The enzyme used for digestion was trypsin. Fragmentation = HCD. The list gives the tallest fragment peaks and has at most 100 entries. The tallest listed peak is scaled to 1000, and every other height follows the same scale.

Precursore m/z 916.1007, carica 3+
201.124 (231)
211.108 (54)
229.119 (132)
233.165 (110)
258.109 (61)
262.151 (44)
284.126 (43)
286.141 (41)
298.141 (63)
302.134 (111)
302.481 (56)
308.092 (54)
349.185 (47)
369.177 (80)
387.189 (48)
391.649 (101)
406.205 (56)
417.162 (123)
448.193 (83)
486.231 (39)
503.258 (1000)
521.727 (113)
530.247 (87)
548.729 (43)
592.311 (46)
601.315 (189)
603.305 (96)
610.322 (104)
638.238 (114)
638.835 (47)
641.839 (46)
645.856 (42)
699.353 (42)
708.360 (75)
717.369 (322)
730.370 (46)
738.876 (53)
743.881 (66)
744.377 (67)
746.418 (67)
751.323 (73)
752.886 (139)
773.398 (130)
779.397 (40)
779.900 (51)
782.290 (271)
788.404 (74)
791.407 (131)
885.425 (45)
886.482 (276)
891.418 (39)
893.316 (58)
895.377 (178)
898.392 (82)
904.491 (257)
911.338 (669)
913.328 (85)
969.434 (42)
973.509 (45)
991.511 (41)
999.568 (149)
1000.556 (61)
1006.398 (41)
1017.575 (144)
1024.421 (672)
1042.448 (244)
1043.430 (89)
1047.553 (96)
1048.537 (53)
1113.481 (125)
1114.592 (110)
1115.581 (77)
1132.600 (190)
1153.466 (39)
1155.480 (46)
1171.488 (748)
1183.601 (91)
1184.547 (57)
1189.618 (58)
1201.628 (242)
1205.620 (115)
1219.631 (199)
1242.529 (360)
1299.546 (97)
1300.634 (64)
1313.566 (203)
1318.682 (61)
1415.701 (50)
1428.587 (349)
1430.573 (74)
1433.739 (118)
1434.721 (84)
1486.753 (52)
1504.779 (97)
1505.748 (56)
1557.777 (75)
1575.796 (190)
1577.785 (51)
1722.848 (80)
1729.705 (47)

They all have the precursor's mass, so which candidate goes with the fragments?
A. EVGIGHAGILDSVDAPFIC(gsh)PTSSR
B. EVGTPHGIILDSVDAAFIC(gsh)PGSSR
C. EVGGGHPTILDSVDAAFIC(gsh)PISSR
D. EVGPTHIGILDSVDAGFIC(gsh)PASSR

Answer B: EVGTPHGIILDSVDAAFIC(gsh)PGSSR. Match counts for b and y ions: 5 for A, 26 for B, 4 for C and 19 for D.

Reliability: probable, 90%
Explained peaks: y2 = 262.151; y3 = 349.185; y4 = 406.205; y5 = 503.258; y6 = 911.338; y7 = 1024.421; y8 = 1171.488; y9 = 1242.529; y10 = 1313.566; y11 = 1428.587; y14 = 1729.705; b2 = 229.119; b3 = 286.141; b4 = 387.189; b8 = 791.407; b9 = 904.491; b10 = 1017.575; b11 = 1132.600; b12 = 1219.631; b12++ = 610.322; b14 = 1433.739; b14++ = 717.369; b15 = 1504.779; b15++ = 752.886; b16 = 1575.796; b16++ = 788.404; y5-NH3 = 486.231; y6-H2O = 893.316; y7-H2O = 1006.398; y8-H2O = 1153.466; y16-H2O++ = 969.434; b2-H2O = 211.108; b4-H2O = 369.177; b8-H2O = 773.398; b9-H2O = 886.482; b10-H2O = 999.568; b11-H2O = 1114.592; b12-H2O = 1201.628; b12-H2O++ = 601.315; b14-H2O = 1415.701; b14-H2O++ = 708.360; b15-H2O = 1486.753; b15-H2O++ = 743.881; b16-H2O = 1557.777; b16-H2O++ = 779.397; a2 = 201.124; int(DAA) = 258.109; int(DSV-H2O) = 284.126; int(DSV) = 302.134; int(DSVD) = 417.162; b15-H2O++ iso1 = 744.377; b16-H2O++ iso1 = 779.900